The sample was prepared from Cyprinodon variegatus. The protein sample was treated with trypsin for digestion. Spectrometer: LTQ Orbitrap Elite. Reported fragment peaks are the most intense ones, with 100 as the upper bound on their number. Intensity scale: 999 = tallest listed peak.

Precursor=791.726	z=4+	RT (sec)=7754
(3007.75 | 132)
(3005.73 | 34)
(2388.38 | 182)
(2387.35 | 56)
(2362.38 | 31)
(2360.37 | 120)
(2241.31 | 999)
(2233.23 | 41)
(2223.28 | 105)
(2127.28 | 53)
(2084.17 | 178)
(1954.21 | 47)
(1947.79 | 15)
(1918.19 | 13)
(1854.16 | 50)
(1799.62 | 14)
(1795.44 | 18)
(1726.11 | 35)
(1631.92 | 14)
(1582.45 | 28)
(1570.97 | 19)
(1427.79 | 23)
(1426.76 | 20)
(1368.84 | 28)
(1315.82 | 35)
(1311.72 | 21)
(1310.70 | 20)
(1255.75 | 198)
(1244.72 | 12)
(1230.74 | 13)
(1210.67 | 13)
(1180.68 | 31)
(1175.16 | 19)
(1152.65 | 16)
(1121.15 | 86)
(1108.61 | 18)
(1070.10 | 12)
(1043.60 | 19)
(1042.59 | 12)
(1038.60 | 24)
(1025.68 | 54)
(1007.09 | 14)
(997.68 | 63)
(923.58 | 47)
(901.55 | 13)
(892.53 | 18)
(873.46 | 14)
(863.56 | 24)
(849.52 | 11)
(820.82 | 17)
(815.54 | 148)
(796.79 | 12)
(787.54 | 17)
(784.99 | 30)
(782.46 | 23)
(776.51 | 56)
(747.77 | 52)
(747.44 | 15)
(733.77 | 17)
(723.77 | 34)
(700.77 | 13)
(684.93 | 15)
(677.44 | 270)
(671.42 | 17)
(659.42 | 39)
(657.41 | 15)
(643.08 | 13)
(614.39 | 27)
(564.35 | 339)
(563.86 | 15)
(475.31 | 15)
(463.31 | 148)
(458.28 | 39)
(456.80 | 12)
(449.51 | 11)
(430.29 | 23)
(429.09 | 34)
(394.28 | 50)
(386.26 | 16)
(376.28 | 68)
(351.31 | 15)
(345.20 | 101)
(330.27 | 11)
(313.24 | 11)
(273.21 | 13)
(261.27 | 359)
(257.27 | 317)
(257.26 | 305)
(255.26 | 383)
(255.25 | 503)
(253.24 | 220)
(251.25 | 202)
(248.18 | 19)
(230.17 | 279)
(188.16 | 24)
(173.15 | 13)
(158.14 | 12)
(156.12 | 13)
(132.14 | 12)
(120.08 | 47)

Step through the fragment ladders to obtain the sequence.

The precursor at m/z 791.726, charge 4+, has a neutral mass of 3162.875 Da.

Reading from the C-terminal end, the y series starts at water plus a proton (19.018):
y1 376.28: +357.26 = K(+229.16)
y2 463.31: +87.03 = S
y3 564.35: +101.04 = T
y4 677.44: +113.09 = L/I
y5 776.51: +99.07 = V
y6 923.58: +147.07 = F
y7 1038.60: +115.02 = D
y8 1152.65: +114.05 = N
y10 1310.70: +158.05 = perhaps A + S, or G + T (order unknown)
Delta (MH+ - last y): 1853.18 = residues not identified by this step

Start at 1.007 (a proton) and follow the b series from the N-terminus:
b1 345.20: +344.19 = D with the terminal +229.16
b2 458.28: +113.08 = L/I
b3 815.54: +357.26 = K(+229.16)
b5 1025.68: +210.14 = perhaps L/I + P (order unknown)
b7 1255.75: +230.07 = a gap consistent with D + D
b8 1368.84: +113.09 = L/I
b9 1726.11: +357.27 = K(+229.16)
b10 1854.16: +128.05 = Q
b? 2241.31: +387.15 = residues not identified by this step
b? 2388.38: +147.07 = F

Reading, N- to C-terminus: (tmt)-DLK(tmt)<210.14><230.07>LK(tmt)Q<158.05>NDFVLTSK(tmt) (unresolved stretches are given as masses). Mass does not tell L from I, so L stands for either.

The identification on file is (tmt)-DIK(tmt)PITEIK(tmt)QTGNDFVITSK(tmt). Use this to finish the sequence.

210.14: PI, 210.137 by calculation
230.07: TE, 230.090 by calculation
158.05: TG, 158.069 by calculation
Peptide mass: 3162.868 Da (calculated).

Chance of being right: 0.99
Assigned peaks: 376.28 [y1+ +K(tmt)], 463.31 [y2+ +S], 564.35 [y3+ +T], 677.44 [y4+ +I], 776.51 [y5+ +V], 923.58 [y6+ +F], 1038.60 [y7+ +D], 1152.65 [y8+ +N], 1310.70 [y10+ +TG], 1070.10 [y15++], 1175.16 [y17++ +PI], 345.20 [b1+ +(tmt)-D], 458.28 [b2+ +I], 815.54 [b3+ +K(tmt)], 456.80 [b4++ +P], 1025.68 [b5+ +I], 563.86 [b6++ +T], 1255.75 [b7+ +E], 1368.84 [b8+ +I], 684.93 [b8++], 1726.11 [b9+ +K(tmt)], 863.56 [b9++], 1854.16 [b10+ +Q], 671.42 [b12+++ +TG], 2241.31 [b14+ +ND], 1121.15 [b14++], 747.77 [b14+++], 2388.38 [b15+ +F], 796.79 [b15+++], 659.42 [y4-H2O+], 2223.28 [b14-H2O+], 430.29 [a2+], 787.54 [a3+], 997.68 [a5+], 2360.37 [a15+], 1582.45 [parent++], 120.08 [imm(F)], 230.17 [intact tag]